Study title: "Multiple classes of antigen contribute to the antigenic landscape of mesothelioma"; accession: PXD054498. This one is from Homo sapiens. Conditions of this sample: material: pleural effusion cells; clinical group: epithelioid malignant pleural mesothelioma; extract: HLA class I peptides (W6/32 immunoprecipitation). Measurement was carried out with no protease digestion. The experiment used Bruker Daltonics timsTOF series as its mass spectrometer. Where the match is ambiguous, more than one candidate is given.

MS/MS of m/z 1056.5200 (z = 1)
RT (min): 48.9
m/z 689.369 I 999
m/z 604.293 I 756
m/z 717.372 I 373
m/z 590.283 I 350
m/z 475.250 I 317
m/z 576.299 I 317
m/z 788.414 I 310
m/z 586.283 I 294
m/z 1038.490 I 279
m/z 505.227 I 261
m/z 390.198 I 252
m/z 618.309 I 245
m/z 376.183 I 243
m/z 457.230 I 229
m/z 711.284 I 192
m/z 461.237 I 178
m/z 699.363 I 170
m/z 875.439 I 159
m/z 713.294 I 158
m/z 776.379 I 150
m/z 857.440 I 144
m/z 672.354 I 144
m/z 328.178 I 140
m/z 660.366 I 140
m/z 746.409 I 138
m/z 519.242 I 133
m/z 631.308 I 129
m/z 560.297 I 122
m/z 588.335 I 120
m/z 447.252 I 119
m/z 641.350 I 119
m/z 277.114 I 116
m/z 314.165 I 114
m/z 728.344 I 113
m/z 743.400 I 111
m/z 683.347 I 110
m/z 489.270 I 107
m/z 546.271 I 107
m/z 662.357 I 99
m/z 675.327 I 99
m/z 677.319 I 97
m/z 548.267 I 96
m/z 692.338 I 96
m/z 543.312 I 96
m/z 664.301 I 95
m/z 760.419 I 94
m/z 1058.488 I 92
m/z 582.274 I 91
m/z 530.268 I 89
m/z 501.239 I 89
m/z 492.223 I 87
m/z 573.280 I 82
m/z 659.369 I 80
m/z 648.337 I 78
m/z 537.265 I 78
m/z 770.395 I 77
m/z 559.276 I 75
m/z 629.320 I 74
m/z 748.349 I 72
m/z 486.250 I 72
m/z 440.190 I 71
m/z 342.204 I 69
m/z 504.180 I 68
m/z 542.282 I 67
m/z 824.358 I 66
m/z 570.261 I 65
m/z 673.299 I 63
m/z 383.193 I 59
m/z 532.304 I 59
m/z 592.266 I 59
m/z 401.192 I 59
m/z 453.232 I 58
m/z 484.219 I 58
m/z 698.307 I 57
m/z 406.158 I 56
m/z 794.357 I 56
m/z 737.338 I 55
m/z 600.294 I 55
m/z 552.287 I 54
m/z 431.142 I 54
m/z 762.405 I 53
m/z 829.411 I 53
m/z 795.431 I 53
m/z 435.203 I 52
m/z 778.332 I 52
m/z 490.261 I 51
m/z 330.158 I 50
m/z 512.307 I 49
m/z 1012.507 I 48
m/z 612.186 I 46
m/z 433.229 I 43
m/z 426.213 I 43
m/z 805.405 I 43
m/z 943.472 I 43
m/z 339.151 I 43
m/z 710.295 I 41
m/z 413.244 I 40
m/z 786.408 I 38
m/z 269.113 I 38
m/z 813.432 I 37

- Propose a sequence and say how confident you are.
  #1 EVVFELASY (confidence 99%)

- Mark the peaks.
  y2+ at 269.113, int. ELA at 314.165, b3+ at 328.178, int. VFE at 376.183, int. FEL at 390.198, a4+ at 447.252, y4+ at 453.232, int. FELA at 461.237, b4+ at 475.250, int. VFEL at 489.270, a5+ at 576.299, y5+ at 582.274, b5-H2O+ at 586.283, b5+ at 604.293, b6-H2O+ at 699.363, b6+ at 717.372, a7+ at 760.419, b7-H2O+ at 770.395, b7+ at 788.414, b8-H2O+ at 857.440, b8+ at 875.439, prec-H2O+ at 1038.490

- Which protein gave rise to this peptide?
  FERM domain-containing protein 4A (FRMD4A, Q9P2Q2), residues 136 to 144.

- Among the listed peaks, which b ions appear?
  b3, b4, b5, b6, b7 and b8.

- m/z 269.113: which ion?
  m/z 269.113 is labelled y2+, which refers to the last 2 residues (SY), charge 1+.